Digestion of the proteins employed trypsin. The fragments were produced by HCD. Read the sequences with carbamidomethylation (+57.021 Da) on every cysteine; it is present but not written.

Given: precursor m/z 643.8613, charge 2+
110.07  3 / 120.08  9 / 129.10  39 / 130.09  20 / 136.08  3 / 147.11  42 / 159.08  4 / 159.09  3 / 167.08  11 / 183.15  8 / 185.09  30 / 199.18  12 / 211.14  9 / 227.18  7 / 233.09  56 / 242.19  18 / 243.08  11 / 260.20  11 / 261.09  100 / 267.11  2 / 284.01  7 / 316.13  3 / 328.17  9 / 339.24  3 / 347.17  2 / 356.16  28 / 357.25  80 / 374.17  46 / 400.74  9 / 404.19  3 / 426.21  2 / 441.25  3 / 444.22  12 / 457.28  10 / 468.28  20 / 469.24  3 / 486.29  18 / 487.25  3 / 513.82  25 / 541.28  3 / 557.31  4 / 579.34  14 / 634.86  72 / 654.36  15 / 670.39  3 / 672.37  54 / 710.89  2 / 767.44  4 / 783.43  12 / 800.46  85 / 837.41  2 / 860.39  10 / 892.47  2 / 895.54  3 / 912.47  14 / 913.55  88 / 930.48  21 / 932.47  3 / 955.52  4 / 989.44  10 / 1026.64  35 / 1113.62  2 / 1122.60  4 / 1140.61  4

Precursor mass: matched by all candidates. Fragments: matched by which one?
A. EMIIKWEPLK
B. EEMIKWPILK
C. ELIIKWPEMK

A
Tally of matched b and y ions: 17 for A, 4 for B and 3 for C.

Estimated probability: 99%
Peak labels: y1-H2O 129.10, y1-NH3 130.09, y1 147.11, immonium W 159.09, PL-CO internal 183.15, II-CO internal 199.18, PL internal 211.14, II internal 227.18, a2 233.09, y2-H2O 242.19, b2-H2O 243.08, y2 260.20, b2 261.09, WE internal 316.13, y3-H2O 339.24, b3-H2O 356.16, y3 357.25, b3 374.17, y6++ 400.74, KWE-H2O internal 426.21, KWE internal 444.22, y7++ 457.28, y4-H2O 468.28, b4-H2O 469.24, y4 486.29, b4 487.25, y8++ 513.82, KWEP internal 541.28, IKWE internal 557.31, y9++ 579.34, precursor-H2O++ 634.86, y5-H2O 654.36, y5 672.37, y6 800.46, y7-H2O 895.54, b7-H2O 912.47, y7 913.55, b7 930.48, y8 1026.64, b9-H2O 1122.60, b9 1140.61